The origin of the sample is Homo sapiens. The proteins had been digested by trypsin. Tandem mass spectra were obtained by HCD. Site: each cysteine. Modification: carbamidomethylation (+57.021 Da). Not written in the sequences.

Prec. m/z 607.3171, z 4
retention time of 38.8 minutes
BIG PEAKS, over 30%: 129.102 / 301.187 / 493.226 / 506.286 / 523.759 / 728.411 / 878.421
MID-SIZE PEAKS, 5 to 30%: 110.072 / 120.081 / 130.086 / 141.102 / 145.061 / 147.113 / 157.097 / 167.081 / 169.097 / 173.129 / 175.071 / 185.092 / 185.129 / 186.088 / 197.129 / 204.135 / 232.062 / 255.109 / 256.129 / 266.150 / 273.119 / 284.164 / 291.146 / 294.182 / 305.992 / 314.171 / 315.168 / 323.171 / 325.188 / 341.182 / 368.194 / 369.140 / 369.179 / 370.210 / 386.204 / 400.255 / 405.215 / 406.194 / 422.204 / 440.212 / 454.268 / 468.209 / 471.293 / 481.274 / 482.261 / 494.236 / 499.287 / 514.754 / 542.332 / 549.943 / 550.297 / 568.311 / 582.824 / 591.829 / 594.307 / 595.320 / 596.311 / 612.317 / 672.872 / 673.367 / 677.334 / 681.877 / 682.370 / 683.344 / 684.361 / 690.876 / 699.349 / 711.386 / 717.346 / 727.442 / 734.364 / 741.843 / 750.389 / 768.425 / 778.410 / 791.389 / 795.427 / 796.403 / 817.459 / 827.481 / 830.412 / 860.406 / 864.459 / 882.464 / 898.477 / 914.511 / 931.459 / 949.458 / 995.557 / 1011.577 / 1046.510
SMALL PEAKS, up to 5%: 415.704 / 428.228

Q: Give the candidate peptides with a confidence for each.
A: QGSLINSLKPSGPTPASGQLSSGDK
Conf.: 99%
Alternative assignments: -

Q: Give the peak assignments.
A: y_1-H2O = 129.102; y_1-NH3 = 130.086; y_1 = 147.113; b_2 = 186.088; b_3-H2O = 255.109; GPT internal = 256.129; b_3 = 273.119; INS internal = 315.168; b_4-H2O = 368.194; b_4-NH3 = 369.179; KPSG internal = 370.210; b_4 = 386.204; y_4 = 406.194; PSGPT internal = 440.212; a_5 = 471.293; b_5-H2O = 481.274; b_5-NH3 = 482.261; y_5 = 493.226; b_5 = 499.287; y_11-H2O 2+ = 514.754; y_11 2+ = 523.759; b_12-H2O 2+ = 582.824; b_12 2+ = 591.829; b_6-H2O = 595.320; b_6-NH3 = 596.311; b_14-H2O 2+ = 681.877; b_14-NH3 2+ = 682.370; b_7-NH3 = 683.344; b_14 2+ = 690.876; y_7-NH3 = 717.346; y_7 = 734.364; y_8 = 791.389; b_8-H2O = 795.427; y_9-H2O = 860.406; y_9 = 878.421; y_10 = 949.458; y_11 = 1046.510

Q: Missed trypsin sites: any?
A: The peptide contains none.

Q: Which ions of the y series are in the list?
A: y1, y4, y5, y7, y8, y9, y10 and y11.